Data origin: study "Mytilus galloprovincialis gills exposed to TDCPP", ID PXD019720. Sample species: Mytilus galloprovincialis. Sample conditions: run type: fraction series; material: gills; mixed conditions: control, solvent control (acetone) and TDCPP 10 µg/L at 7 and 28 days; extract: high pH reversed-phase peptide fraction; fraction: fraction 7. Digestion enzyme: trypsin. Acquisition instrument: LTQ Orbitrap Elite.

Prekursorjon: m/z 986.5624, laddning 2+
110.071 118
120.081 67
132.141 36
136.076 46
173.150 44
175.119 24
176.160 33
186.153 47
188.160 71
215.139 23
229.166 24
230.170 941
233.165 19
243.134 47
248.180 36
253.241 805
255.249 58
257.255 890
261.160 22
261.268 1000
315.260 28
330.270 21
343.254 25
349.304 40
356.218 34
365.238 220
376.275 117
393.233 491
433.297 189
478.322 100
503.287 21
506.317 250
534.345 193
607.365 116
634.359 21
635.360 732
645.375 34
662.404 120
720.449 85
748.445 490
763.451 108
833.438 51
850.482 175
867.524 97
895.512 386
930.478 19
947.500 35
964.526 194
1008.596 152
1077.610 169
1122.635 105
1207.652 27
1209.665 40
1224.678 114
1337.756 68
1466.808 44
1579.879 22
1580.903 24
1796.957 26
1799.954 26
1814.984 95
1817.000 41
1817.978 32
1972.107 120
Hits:
1. (tmt)-YIELFLNSTQTGK(tmt) (99%)
Monoisotopic mass: 1971.1083 Da | Error: +1.0 ppm | Share of listed intensity explained: 62% | Bonds covered: 12 of 12 | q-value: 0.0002 | Protein match: Heterogeneous nuclear ribonucleoprotein F/H (MGAL_10B079349, A0A8B6DV60) | Taxon: Mytilus galloprovincialis
Peak assignments: 120.081: Imm-F, 136.076: Imm-Y, 215.139: internal IE-CO, 230.170: intact tag, 233.165: internal LF-CO, 243.134: internal IE, 261.160: internal LF, 356.218: internal IEL, 365.238: a1, 376.275: y1, 393.233: b1, 433.297: y2, 478.322: a2, 503.287: internal IELF, 506.317: b2, 534.345: y3, 607.365: a3, 635.360: b3, 645.375: y4-NH3, 662.404: y4, 720.449: a4, 748.445: b4, 763.451: y5, 850.482: y6, 895.512: b5, 947.500: y7-NH3, 964.526: y7, 1008.596: b6, 1077.610: y8, 1122.635: b7, 1207.652: y9-NH3, 1209.665: b8, 1224.678: y9, 1337.756: y10, 1466.808: y11, 1579.879: y12, 1972.107: precursor